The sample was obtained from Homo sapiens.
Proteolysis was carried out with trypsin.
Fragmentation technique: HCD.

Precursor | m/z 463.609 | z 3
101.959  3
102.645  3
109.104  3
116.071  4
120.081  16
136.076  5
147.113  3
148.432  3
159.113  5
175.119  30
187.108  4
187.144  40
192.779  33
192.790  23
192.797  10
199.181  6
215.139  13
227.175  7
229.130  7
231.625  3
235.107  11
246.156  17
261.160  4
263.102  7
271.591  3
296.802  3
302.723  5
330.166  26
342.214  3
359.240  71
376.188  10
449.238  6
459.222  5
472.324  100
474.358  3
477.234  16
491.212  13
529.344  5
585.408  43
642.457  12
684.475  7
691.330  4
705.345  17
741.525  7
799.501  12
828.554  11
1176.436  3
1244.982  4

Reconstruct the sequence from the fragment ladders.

The precursor at m/z 463.609 with charge 3+ has a neutral mass of 1387.805 Da.

y series, C-terminal residue first, counted from water plus a proton (19.018):
y1 175.119: +156.101 = R
y2 246.156: +71.037 = A
y3 359.240: +113.084 = L/I
y4 472.324: +113.084 = L/I
y5 585.408: +113.084 = L/I
y6 684.475: +99.067 = V
y7 799.501: +115.026 = D
Last y -> MH+ (whole peptide): 589.31 = a stretch of undetermined residues

b ladder (N-terminus first), start = proton (1.007):
b2 215.139: +214.132 = a gap that may be L/I + T (this step gives no order)
b3 330.166: +115.027 = D
b4 477.234: +147.068 = F
b6 705.345: +228.111 = a gap that may be D + L/I, or E + V, or M + P (this step gives no order)

Between the cleavages of b 477.234 and y 799.501, by the precursor mass: 113.08 = L/I

Sequence with mass gaps: <gap 214.132>DFLDVLLLAR. Leu and Ile weigh the same, so both are written L.

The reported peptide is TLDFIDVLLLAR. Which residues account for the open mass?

Gap 214.132 -> TL (214.132)
Total: 1387.808 Da calculated, 1387.805 Da from the precursor.

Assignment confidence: firm
Matched peaks:
Imm-F	120.081
y1	175.119
a2	187.144
LL-CO internal	199.181
b2	215.139
LL internal	227.175
y2-NH3	229.130
DF-CO internal	235.107
y2	246.156
FI internal	261.160
DF internal	263.102
b3	330.166
y3-NH3	342.214
y3	359.240
LDF internal	376.188
a4	449.238
b4-H2O	459.222
y4	472.324
b4	477.234
DFID internal	491.212
y5	585.408
y6	684.475
b6	705.345
y7	799.501